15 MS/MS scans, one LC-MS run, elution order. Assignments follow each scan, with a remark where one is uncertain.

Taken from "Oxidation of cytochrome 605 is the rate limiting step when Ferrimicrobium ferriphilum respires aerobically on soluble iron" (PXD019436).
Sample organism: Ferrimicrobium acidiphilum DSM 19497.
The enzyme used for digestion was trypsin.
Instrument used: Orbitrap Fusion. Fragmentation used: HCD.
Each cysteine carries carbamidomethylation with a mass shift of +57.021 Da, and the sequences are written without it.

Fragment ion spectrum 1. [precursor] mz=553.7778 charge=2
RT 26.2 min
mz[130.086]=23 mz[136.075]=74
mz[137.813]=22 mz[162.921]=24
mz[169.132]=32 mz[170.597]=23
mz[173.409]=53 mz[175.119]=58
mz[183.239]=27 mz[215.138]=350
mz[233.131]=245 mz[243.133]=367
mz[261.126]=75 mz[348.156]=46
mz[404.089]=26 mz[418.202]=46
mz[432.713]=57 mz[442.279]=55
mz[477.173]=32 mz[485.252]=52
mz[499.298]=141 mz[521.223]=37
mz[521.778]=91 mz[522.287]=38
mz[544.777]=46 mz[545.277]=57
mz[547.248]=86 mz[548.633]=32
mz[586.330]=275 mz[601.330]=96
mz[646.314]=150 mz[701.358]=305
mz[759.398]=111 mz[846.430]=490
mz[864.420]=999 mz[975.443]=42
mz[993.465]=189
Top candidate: LEYDSGGPLR, 0.99
What each peak is: 136.075 (Y immonium); 175.119 (y1); 215.138 (a2); 243.133 (b2); 432.713 (y8++); 442.279 (y4); 499.298 (y5); 521.223 (b4); 544.777 (parent-H2O++); 545.277 (parent-H2O++ isotope); 586.330 (y6); 701.358 (y7); 864.420 (y8); 975.443 (y9-H2O); 993.465 (y9)

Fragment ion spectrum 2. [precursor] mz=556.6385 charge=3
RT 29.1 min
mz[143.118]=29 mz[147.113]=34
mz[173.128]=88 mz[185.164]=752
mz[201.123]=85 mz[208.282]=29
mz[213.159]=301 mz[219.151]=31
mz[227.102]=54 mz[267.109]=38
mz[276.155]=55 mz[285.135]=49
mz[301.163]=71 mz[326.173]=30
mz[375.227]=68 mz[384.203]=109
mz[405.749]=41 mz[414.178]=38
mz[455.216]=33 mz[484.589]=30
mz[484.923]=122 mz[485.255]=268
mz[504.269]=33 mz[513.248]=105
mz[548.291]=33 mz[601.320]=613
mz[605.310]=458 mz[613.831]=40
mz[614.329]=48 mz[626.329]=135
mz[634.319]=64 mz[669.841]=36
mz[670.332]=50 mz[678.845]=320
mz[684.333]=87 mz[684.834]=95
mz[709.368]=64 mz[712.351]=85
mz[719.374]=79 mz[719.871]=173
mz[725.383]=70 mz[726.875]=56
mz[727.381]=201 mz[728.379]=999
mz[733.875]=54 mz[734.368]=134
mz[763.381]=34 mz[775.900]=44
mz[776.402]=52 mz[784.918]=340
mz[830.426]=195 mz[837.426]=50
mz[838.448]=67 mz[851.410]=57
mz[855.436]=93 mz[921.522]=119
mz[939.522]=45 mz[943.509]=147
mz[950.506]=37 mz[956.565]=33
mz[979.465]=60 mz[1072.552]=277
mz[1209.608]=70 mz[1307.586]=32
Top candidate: VIVFHELTQPEVEK, 0.99
What each peak is: 147.113 (y1); 185.164 (a2); 213.159 (b2); 227.102 (internal PE); 267.109 (internal HE); 276.155 (y2); 285.135 (internal FH); 301.163 (y5++); 326.173 (internal PEV); 375.227 (y3); 384.203 (internal VFH); 414.178 (internal FHE); 455.216 (internal PEVE); 504.269 (y4); 513.248 (internal VFHE); 601.320 (y5); 605.310 (y10++); 669.841 (y11-H2O++); 670.332 (y11-NH3++); 678.845 (y11++); 712.351 (y6-NH3); 719.374 (y12-H2O++); 719.871 (y12-NH3++); 728.379 (y12++); 776.402 (y13-NH3++); 784.918 (y13++); 830.426 (y7); 921.522 (b8-H2O); 939.522 (b8); 943.509 (y8); 1072.552 (y9); 1209.608 (y10)

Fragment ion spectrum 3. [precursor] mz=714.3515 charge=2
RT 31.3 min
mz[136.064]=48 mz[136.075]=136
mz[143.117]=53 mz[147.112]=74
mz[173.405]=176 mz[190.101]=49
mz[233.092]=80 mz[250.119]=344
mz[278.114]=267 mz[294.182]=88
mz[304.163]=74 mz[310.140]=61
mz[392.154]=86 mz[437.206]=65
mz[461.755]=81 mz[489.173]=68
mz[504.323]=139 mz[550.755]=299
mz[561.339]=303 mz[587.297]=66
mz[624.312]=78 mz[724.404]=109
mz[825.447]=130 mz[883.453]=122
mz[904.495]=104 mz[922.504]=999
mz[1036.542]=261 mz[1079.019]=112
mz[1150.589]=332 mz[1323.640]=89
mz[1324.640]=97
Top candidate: NYNNPTYGPLFK, 0.99
What each peak is: 136.075 (Y immonium); 147.112 (y1); 250.119 (a2); 278.114 (b2); 294.182 (y2); 392.154 (b3); 461.755 (y8++); 489.173 (b4-NH3); 504.323 (y4); 561.339 (y5); 724.404 (y6); 825.447 (y7); 904.495 (y8-H2O); 922.504 (y8); 1036.542 (y9); 1150.589 (y10)

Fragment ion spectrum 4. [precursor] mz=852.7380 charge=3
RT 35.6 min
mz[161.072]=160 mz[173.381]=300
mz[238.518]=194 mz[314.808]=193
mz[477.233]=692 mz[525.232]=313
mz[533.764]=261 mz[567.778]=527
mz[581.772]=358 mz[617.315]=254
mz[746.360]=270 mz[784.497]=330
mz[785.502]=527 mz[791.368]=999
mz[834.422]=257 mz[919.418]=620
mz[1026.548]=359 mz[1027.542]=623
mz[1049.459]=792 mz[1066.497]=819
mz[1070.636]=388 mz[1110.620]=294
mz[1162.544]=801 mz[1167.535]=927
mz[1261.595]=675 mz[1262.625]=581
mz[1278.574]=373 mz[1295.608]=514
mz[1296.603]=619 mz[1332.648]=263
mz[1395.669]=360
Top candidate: FN[Deamidated]SKGENVDGIVQTFQWQN[Deamidated]GGTK, 0.65; alternatively FNSKGEN[Deamidated]VDGIVQTFQWQN[Deamidated]GGTK, 0.20
What each peak is, taking the likeliest candidate: 477.233 (y5); 525.232 (b10++); 581.772 (b11++); 791.368 (y7); 919.418 (y8); 1049.459 (b10); 1066.497 (y9); 1162.544 (b11); 1167.535 (y10); 1261.595 (b12); 1278.574 (y11-NH3); 1295.608 (y11); 1296.603 (y11 isotope)

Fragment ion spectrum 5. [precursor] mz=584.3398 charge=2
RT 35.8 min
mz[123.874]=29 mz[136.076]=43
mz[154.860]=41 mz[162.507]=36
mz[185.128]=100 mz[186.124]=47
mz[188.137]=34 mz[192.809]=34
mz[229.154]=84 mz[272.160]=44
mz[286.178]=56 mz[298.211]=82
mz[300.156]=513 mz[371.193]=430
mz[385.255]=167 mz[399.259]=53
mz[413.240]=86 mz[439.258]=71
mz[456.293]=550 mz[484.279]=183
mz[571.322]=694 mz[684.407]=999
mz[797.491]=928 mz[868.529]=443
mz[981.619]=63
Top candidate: ADLALLN[Deamidated]APLR, 0.99
What each peak is: 185.128 (internal LA); 272.160 (a3); 298.211 (internal LAL); 300.156 (b3); 371.193 (b4); 385.255 (y3); 413.240 (internal DLAL); 456.293 (y4); 484.279 (b5); 571.322 (y5); 684.407 (y6); 797.491 (y7); 868.529 (y8); 981.619 (y9)

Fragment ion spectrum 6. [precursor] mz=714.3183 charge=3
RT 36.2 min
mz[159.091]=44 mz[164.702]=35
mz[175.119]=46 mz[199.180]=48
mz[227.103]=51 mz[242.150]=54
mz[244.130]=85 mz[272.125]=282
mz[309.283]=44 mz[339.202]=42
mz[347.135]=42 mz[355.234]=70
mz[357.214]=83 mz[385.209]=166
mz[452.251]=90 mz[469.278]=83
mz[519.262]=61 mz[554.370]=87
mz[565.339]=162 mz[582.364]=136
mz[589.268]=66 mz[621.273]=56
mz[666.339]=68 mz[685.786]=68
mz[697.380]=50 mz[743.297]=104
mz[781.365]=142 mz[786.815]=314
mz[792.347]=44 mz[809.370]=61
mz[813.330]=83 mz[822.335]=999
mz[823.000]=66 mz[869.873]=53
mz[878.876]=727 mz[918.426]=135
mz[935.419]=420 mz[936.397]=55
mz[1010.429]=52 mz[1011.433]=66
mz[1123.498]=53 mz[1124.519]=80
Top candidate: N[Deamidated]GVIIASDECYHDFGWTR, 0.90
What each peak is: 159.091 (W immonium); 175.119 (y1); 244.130 (a3); 272.125 (b3); 357.214 (a4); 385.209 (b4); 666.339 (y5); 685.786 (y10++); 743.297 (y11++); 781.365 (y6); 786.815 (y12++); 813.330 (y13-H2O++); 822.335 (y13++); 869.873 (y14-H2O++); 878.876 (y14++); 918.426 (y7); 935.419 (y15++)

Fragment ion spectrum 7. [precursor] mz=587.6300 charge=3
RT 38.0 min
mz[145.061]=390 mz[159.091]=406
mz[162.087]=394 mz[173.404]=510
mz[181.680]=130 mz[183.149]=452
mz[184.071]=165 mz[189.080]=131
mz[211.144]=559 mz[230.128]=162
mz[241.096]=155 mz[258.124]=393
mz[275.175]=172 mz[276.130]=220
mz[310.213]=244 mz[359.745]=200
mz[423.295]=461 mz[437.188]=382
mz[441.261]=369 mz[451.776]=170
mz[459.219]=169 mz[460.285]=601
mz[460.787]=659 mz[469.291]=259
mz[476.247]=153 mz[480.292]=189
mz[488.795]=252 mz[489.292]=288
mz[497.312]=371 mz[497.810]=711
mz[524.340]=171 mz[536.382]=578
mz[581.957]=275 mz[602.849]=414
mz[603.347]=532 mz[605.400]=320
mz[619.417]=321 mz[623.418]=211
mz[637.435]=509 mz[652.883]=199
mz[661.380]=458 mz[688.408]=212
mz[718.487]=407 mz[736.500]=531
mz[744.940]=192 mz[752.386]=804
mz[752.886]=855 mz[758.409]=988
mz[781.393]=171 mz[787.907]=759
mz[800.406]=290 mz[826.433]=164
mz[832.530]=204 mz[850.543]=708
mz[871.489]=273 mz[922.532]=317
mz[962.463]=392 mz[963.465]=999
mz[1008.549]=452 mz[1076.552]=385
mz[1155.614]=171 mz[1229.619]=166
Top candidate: WAGGYAFHLPTVADAGK, 0.90
What each peak is: 159.091 (W immonium); 230.128 (a2); 258.124 (b2); 275.175 (y3); 581.957 (parent-NH3+++); 752.386 (y15++); 752.886 (y15++ isotope); 758.409 (y8); 787.907 (y16++); 871.489 (y9); 1008.549 (y10); 1155.614 (y11)

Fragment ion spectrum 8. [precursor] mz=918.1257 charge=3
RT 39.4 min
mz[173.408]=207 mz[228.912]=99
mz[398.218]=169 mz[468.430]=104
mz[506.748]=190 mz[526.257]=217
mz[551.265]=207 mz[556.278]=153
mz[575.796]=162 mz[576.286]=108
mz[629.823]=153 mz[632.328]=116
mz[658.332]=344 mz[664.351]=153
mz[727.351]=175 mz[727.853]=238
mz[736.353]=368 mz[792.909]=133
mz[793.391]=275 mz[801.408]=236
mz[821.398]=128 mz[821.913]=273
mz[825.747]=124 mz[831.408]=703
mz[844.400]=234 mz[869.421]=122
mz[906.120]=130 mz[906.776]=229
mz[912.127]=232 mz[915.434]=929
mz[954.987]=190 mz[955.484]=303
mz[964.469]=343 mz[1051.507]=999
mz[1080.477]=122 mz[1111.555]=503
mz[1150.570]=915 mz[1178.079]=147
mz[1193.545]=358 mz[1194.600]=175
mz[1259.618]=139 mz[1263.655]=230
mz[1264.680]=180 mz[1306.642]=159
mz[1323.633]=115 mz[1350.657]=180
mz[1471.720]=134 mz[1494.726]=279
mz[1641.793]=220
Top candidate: FLHDW[Dioxidation]LAPVFGSSLVSYHLSSTEK, 0.85
What each peak is: 398.218 (b3); 506.748 (b8++); 526.257 (y9++); 551.265 (y5); 556.278 (b9++); 575.796 (y10++); 629.823 (b10++); 632.328 (y11++); 658.332 (b11++); 664.351 (y6); 736.353 (b13-H2O++); 801.408 (y7); 821.398 (y15++); 831.408 (y22+++); 844.400 (b6); 912.127 (parent-H2O+++); 915.434 (b7); 954.987 (y18++); 955.484 (y18++ isotope); 964.469 (y8); 1051.507 (y9); 1111.555 (b9); 1150.570 (y10); 1178.079 (y21++); 1263.655 (y11); 1471.720 (b13-H2O); 1494.726 (y14); 1641.793 (y15)

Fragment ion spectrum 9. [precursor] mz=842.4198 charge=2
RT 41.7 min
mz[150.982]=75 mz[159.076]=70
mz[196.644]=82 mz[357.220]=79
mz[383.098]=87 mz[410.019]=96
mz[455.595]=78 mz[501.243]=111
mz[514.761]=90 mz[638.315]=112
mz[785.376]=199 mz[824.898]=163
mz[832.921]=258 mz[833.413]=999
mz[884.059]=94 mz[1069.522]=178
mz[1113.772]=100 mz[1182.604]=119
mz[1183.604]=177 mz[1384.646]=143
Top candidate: QGLSDLGNLFHYYR as its M+1 isotope, 0.90
What each peak is: 501.243 (y3); 638.315 (y4); 785.376 (b8); 832.921 (parent-H2O++); 833.413 (parent-NH3++); 1069.522 (y8); 1182.604 (b11); 1183.604 (b11 isotope); 1384.646 (y11)

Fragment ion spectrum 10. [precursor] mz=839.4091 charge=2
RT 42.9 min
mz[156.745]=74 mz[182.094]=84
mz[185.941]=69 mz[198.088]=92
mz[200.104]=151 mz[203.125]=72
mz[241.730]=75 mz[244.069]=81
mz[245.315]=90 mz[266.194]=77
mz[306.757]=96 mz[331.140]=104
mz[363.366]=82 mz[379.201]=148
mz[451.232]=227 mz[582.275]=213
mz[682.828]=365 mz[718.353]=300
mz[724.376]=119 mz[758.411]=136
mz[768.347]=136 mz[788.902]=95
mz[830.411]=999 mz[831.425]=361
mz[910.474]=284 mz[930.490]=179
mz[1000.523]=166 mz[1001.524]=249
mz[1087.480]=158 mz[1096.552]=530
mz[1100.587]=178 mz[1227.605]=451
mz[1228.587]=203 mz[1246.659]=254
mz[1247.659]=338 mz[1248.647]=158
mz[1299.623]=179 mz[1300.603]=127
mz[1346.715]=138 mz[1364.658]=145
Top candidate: EIAHMWFGDLVTMK, 0.99
What each peak is: 379.201 (y3); 451.232 (b4); 582.275 (b5); 682.828 (y11++); 718.353 (y12++); 768.347 (b6); 830.411 (parent-H2O++); 910.474 (y8); 1087.480 (b9); 1096.552 (y9); 1227.605 (y10); 1299.623 (b11); 1364.658 (y11)

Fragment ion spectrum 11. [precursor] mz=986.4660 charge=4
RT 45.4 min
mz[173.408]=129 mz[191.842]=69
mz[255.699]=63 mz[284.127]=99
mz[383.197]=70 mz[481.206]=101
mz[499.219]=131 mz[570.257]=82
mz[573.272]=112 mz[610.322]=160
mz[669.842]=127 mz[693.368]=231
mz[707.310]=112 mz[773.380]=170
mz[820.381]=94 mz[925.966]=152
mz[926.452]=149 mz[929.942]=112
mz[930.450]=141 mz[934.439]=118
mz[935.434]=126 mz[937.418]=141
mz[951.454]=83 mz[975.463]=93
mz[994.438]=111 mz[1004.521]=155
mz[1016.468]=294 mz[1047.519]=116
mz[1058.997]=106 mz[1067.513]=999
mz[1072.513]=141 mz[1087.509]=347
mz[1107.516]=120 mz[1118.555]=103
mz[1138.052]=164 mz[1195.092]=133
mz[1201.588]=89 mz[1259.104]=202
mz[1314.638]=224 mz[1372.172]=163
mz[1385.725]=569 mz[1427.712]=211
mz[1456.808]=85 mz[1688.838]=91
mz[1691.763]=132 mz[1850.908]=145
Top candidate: AIMDAASGGYGLIDGTDTVPADPYYLNLANEYSYNVK as its M+1 isotope, 0.90
What each peak is: 284.127 (internal PAD); 383.197 (internal VPAD); 573.272 (b6); 610.322 (y5); 707.310 (internal PADPYY); 773.380 (y6); 925.966 (y15++); 937.418 (b10); 994.438 (b11); 1016.468 (y8); 1058.997 (y18-NH3++); 1067.513 (y18++); 1087.509 (y9); 1107.516 (b12); 1314.638 (y11); 1427.712 (y12); 1691.763 (b18-H2O); 1850.908 (y15)

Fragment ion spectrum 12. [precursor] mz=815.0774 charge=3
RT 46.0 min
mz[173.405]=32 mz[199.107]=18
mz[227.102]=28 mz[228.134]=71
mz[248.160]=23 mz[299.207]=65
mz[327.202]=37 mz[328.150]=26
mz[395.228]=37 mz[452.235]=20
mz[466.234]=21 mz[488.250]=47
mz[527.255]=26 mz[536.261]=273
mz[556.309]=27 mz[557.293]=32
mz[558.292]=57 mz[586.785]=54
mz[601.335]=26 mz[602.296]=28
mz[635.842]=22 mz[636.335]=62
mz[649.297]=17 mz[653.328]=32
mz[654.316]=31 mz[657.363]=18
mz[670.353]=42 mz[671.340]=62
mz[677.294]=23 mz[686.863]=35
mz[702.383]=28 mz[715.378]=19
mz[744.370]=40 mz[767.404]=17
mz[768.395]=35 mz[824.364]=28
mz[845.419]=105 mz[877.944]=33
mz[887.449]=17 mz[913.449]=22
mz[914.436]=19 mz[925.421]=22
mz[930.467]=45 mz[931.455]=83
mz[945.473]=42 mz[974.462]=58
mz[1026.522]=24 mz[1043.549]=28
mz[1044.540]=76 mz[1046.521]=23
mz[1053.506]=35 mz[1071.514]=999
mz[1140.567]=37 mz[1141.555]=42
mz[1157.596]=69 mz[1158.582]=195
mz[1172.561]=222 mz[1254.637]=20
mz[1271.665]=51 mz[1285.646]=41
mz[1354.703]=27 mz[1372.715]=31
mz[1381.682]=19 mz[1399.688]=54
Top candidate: LGGVTQN[Deamidated]PYLNLTPETWYFTK, 0.45; alternatively LGGVTQ[Deamidated]NPYLNLTPETWYFTK, 0.40
What each peak is, taking the likeliest candidate: 199.107 (internal TP); 227.102 (internal PE); 228.134 (b3); 248.160 (y2); 299.207 (a4); 327.202 (b4); 328.150 (internal TPE); 395.228 (y3); 488.250 (internal PYLN); 527.255 (y8-H2O++); 536.261 (y8++); 556.309 (b6); 558.292 (y4); 586.785 (y9++); 601.335 (internal PYLNL); 653.328 (b7-H2O); 671.340 (b7); 677.294 (internal PETWY); 702.383 (internal PYLNLT); 744.370 (y5); 768.395 (b8); 824.364 (internal PETWYF); 845.419 (y6); 877.944 (y14-H2O++); 913.449 (b9-H2O); 931.455 (b9); 974.462 (y7); 1026.522 (b10-H2O); 1044.540 (b10); 1053.506 (y8-H2O); 1071.514 (y8); 1140.567 (b11-H2O); 1141.555 (b11-NH3); 1158.582 (b11); 1172.561 (y9); 1254.637 (b12-NH3); 1271.665 (b12); 1285.646 (y10); 1354.703 (b13-H2O); 1372.715 (b13); 1381.682 (y11-H2O); 1399.688 (y11)

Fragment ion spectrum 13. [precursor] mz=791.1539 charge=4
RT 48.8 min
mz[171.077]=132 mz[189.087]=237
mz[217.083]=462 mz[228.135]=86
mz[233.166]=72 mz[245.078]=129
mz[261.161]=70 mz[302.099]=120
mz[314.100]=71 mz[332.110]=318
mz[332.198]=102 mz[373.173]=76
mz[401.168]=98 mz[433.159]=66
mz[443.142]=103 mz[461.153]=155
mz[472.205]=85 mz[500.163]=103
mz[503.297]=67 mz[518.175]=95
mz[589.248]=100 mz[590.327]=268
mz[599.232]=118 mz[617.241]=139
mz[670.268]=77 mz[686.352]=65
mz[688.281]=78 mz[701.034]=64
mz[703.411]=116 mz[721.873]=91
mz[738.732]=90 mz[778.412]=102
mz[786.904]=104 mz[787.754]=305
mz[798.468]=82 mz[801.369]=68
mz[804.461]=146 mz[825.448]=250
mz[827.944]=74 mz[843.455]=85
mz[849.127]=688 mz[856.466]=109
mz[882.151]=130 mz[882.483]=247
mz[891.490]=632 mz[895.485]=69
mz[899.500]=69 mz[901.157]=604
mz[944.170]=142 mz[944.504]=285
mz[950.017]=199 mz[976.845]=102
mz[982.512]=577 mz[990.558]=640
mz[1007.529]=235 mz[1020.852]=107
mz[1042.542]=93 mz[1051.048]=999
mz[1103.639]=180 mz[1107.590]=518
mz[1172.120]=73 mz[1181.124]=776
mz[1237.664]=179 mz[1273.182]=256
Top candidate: TDDEGVAIFISDTSDKLNHLVSTLSTAGVR, 0.99
What each peak is: 189.087 (a2); 217.083 (b2); 228.135 (internal LN); 233.166 (internal IF-CO); 245.078 (internal DE); 261.161 (internal IF); 302.099 (internal DEG); 314.100 (b3-H2O); 332.110 (b3); 332.198 (internal AIF); 401.168 (internal DEGV); 433.159 (a4); 443.142 (b4-H2O); 461.153 (b4); 500.163 (b5-H2O); 503.297 (y5); 518.175 (b5); 589.248 (a6); 590.327 (y6); 599.232 (b6-H2O); 617.241 (b6); 670.268 (b7-H2O); 688.281 (b7); 701.034 (y20+++); 703.411 (y7); 738.732 (y21+++); 786.904 (parent-NH3++++); 787.754 (y22+++); 798.468 (y15++); 801.369 (b8); 804.461 (y8); 825.448 (y23+++); 849.127 (y24+++); 882.151 (y25+++); 882.483 (y25+++ isotope); 891.490 (y9); 899.500 (y17++); 901.157 (y26+++); 944.170 (y27+++); 944.504 (y27+++ isotope); 950.017 (y18++); 982.512 (y28+++); 990.558 (y10); 1007.529 (y19++); 1020.852 (y29+++); 1042.542 (y20-NH3++); 1051.048 (y20++); 1103.639 (y11); 1107.590 (y21++); 1172.120 (y22-H2O++); 1181.124 (y22++); 1237.664 (y23++); 1273.182 (y24++)

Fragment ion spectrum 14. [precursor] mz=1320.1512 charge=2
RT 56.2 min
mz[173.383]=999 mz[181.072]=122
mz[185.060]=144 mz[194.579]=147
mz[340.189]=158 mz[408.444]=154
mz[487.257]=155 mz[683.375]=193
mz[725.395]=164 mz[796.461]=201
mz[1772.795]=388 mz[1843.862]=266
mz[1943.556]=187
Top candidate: PIEFPVIAPSDAENMFDLLTYEK, 0.60
What each peak is: 340.189 (b3); 487.257 (b4); 683.375 (b6); 796.461 (b7); 1772.795 (y15); 1843.862 (y16)

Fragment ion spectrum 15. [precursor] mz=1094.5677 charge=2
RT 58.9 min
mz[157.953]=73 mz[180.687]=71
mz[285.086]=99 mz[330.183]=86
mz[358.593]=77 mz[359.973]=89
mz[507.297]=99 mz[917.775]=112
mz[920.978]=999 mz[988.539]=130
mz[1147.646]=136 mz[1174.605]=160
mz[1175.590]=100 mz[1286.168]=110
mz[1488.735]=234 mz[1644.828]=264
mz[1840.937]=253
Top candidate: FTVPVGVDQAWEILTDLER, 0.90
What each peak is: 330.183 (b3-H2O); 920.978 (y16++); 988.539 (y8); 1174.605 (y9); 1488.735 (y12); 1644.828 (y14); 1840.937 (y16)